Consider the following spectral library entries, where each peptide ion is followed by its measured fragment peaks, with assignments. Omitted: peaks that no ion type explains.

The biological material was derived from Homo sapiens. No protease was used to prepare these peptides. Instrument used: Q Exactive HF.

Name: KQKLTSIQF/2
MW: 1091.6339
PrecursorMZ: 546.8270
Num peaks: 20
84.045 12 Q-NH3 immonium
84.082 28 K-NH3 immonium
86.097 100 L/I immonium
101.072 18 Q immonium
120.081 26 F immonium
166.087 25 y1
239.151 7 b2-H2O
240.135 7 b2-NH3
257.161 7 b2
276.135 38 y2-H2O
277.119 39 y2-NH3
294.145 15 y2
498.340 6 b4
599.388 6 b5
686.423 12 b6
771.509 34 a7
781.492 7 b7-H2O
799.509 45 b7
836.489 6 y7
927.558 18 b8
Conf.: almost certain

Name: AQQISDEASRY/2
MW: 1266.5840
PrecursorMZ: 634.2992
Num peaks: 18
101.072 12 Q immonium
102.056 2 E immonium
136.076 10 Y immonium
182.081 9 y1
200.103 36 b2
214.155 3 int(QI-CO)
242.151 2 int(QI)
311.135 2 b3-NH3
328.163 24 b3
425.214 4 y3
496.252 10 y4
625.297 26 y5
740.322 13 y6
827.355 100 y7
940.441 63 y8
1050.479 19 y9-H2O
1051.472 25 y9-NH3
1068.499 76 y9
Conf.: almost certain

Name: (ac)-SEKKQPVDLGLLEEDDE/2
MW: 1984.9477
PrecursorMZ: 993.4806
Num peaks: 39
148.061 6 y1
231.061 2 int(DD)
243.134 7 int(LE)
259.093 2 b2
263.087 6 y2
284.198 2 int(LGL)
312.156 6 int(PVD)
372.177 2 int(LEE)
378.114 2 y3
387.190 2 b3
399.225 3 int(DLGL)
489.147 2 y4-H2O
497.273 12 b4-H2O
507.156 5 y4
515.284 100 b4
595.346 3 int(PVDLGL)
619.345 2 b11 2+
625.333 16 b5-H2O
636.199 7 y5
643.341 40 b5
675.882 2 b12 2+
740.402 4 b6
749.283 7 y6
821.454 2 b7-H2O
839.461 9 b7
919.389 3 y8
919.961 2 b16 2+
954.490 25 b8
1032.473 15 y9
1067.575 21 b9
1124.594 4 b10
1237.679 21 b11
1332.748 3 b12-H2O
1343.625 20 y12
1350.761 19 b12
1479.812 13 b13
1723.872 27 b15
1727.877 5 y15
1838.915 33 b16
Conf.: almost certain